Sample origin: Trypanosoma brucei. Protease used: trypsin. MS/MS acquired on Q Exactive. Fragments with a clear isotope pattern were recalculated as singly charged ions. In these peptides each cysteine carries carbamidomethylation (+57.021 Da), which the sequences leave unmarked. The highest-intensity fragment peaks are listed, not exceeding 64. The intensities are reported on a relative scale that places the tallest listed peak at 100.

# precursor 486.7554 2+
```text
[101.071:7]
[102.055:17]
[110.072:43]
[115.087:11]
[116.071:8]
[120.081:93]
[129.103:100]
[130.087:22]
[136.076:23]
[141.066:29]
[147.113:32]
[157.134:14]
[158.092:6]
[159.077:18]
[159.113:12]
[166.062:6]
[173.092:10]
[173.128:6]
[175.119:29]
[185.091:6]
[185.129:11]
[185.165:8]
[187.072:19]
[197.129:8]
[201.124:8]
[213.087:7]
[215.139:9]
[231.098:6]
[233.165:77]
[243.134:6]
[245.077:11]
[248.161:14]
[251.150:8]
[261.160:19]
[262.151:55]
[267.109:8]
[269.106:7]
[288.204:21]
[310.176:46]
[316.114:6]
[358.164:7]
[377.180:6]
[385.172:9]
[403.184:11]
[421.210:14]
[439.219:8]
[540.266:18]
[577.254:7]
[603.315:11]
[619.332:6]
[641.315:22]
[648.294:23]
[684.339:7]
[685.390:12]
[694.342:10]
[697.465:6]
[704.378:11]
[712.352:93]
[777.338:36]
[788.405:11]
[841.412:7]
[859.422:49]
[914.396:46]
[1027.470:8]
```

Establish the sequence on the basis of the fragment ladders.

Taking the precursor at m/z 486.7554 with its charge of 2+, we get a neutral mass of 971.496 Da.

Here is the y series, read from the C-terminus and starting from water plus a proton (19.018):
y1 147.113: +128.095 = K
y2 310.176: +163.063 = Y
y3 439.219: +129.043 = E
y4 540.266: +101.047 = T
y5 641.315: +101.049 = T
y6 712.352: +71.037 = A
y7 859.422: +147.070 = F
The last y ion falls 113.08 short of MH+, which corresponds to L/I

Answer: the peptide is IFATTEYK, with calculated mass 971.496 Da. The mass differences alone cannot distinguish L from I.

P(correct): 0.99
Explained peaks: imm(E) 102.055; imm(F) 120.081; y1-H2O 129.103; y1-NH3 130.087; imm(Y) 136.076; y1 147.113; int. AT 173.092; int. TE-H2O 213.087; int. TE 231.098; a2 233.165; b2 261.160; y2 310.176; int. ATTE 403.184; y3-H2O 421.210; y3 439.219; y4 540.266; y5 641.315; y6-H2O 694.342; y6 712.352; y7-H2O 841.412; y7 859.422